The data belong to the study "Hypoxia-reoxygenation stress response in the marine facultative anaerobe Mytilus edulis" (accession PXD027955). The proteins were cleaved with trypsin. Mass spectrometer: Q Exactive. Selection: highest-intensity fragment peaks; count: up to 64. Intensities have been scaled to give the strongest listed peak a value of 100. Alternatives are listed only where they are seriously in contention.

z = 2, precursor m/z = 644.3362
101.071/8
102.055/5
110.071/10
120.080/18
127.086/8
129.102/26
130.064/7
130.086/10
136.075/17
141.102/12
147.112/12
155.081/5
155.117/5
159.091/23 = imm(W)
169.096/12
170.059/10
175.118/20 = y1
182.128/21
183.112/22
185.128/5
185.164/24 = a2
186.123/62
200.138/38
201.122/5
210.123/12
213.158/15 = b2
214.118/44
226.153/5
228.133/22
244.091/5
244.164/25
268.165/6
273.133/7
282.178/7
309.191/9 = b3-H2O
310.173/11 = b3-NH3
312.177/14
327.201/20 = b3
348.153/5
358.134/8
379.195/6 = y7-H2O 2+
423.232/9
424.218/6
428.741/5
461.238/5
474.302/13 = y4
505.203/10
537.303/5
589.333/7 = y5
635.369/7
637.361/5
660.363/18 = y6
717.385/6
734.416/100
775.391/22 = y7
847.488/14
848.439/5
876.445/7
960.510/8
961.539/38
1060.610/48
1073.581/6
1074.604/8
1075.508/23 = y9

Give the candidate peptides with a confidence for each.
VLNWDADTVVR (0.99)
Looks chimeric with: QVVNIPSYIVR, 2+, precursor 644.38. Ions: b2 228.133, y5 637.361, y6 734.416, y8 961.539, y9 1060.610